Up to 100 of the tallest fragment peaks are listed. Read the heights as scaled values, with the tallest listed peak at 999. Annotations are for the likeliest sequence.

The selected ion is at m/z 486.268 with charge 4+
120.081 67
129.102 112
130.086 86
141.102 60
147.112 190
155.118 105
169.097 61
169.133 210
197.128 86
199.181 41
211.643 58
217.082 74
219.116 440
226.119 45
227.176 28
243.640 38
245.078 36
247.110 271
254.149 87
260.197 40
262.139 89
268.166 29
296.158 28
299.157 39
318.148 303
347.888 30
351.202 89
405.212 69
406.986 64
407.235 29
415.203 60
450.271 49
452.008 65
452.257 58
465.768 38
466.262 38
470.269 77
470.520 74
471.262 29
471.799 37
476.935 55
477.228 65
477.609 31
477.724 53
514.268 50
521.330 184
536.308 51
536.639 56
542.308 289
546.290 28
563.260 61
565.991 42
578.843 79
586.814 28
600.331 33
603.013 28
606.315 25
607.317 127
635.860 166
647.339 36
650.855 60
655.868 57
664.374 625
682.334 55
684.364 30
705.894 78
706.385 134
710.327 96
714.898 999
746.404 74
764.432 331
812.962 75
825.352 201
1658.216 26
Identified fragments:
m/z 147.11: y(1) +K
m/z 260.20: y(2) +I
m/z 471.80: y(8)^2
m/z 521.33: y(9)^2 +V
m/z 347.89: y(9)^3
m/z 578.84: y(10)^2 +D
m/z 635.86: y(11)^2 +N
m/z 664.37: y(12)^2 +G
m/z 714.90: y(13)^2 +T
m/z 476.94: y(13)^3
m/z 764.43: y(14)^2 +V
m/z 812.96: y(15)^2 +P
m/z 542.31: y(15)^3
m/z 406.99: y(15)^4
m/z 565.99: y(16)^3 +A
m/z 247.11: b(2) +M(+15.99)V
m/z 318.15: b(3) +A
m/z 415.20: b(4) +P
m/z 514.27: b(5) +V
m/z 129.10: y(1)-H2O
m/z 130.09: y(1)-NH3
m/z 655.87: y(12)-NH3^2
m/z 705.89: y(13)-H2O^2
m/z 706.39: y(13)-NH3^2
m/z 254.15: b(3)-CH4SO
m/z 351.20: b(4)-CH4SO
m/z 450.27: b(5)-CH4SO
m/z 219.12: a(2)
m/z 470.27: precursor-CH4SO^4
m/z 141.10: int(AP-CO)
m/z 169.10: int(AP)
m/z 169.13: int(PV-CO)
m/z 197.13: int(PV)
m/z 268.17: int(VAP)
m/z 407.24: y(15)^4 13C
m/z 470.52: precursor-CH4SO^4 13C
Putative IDs:
1. M(+15.99)VAPVTGNDVGIRRAEIK - 99%
Formula: C82H144N26O26S | Calculated monoisotopic mass: 1941.0466 Da | Backbone bonds with an ion: 11 of 17 | Species: Homo sapiens | Measured neutral mass: 1941.043 Da | Stretches of unproven order: M1-V2, G11-E16

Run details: The biological material was derived from Homo sapiens. The technique used to fragment the peptides was HCD.